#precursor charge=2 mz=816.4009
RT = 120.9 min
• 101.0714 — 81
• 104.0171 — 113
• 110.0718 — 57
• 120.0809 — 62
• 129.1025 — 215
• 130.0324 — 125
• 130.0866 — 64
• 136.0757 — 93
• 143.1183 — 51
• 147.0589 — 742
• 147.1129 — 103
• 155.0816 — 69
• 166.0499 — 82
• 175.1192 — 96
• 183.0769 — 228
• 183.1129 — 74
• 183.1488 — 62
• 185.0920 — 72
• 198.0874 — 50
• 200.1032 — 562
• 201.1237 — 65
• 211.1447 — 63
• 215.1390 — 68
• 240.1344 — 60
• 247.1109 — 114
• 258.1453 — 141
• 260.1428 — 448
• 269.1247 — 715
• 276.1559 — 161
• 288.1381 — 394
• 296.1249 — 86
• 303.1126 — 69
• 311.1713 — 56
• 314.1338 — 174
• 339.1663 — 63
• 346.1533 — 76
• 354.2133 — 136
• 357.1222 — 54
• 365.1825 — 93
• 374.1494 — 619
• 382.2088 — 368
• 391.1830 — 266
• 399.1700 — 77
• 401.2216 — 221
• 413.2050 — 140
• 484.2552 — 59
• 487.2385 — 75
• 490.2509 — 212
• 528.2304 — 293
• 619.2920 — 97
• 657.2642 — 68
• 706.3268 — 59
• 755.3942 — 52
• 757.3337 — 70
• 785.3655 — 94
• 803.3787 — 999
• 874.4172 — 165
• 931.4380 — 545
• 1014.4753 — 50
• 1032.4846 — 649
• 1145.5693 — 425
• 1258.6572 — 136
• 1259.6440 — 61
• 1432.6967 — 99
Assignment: AQC(pam)LLTGAPSEVDEK [75%]
Observed mass: 1630.787 Da
Assignments:
| m/z | ion |
|---|---|
| 803.3787 | y7 |
| 1032.4846 | y10 |
| 374.1494 | b3 |
| 200.1032 | b2 |
| 931.4380 | y9 |
| 260.1428 | int(C(pam)L-CO) |
| 1145.5693 | y11 |
| 288.1381 | int(C(pam)L) |
| 528.2304 | int(PSEVD) |
| 391.1830 | y3 |
| 183.0769 | b2-NH3 |
| 401.2216 | int(C(pam)LL) |
| 129.1025 | y1-H2O |
| 490.2509 | y4 |
| 314.1338 | int(PSE) |
| 874.4172 | y8 |
| 276.1559 | y2 |
| 258.1453 | y2-H2O |
| 413.2050 | int(PSEV) |
| 1258.6572 | y12 |
| 147.1129 | y1 |
| 1432.6967 | y13 |
| 619.2920 | y5 |
| 785.3655 | y7-H2O |
| 296.1249 | int(PSE-H2O) |
| 101.0714 | Q immonium |
| 346.1533 | a3 |
| 487.2385 | b4 |
| 185.0920 | int(PS) |
| 303.1126 | int(QC(pam)) |
| 215.1390 | int(LT) |
| 130.0866 | y1-NH3 |
| 706.3268 | y6 |
| 357.1222 | b3-NH3 |
| 1014.4753 | y10-H2O |

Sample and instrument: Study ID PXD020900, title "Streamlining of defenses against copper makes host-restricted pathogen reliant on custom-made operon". Origin (species): Bordetella bronchiseptica. The proteins were cleaved with trypsin. Mass spectrometer: Q Exactive.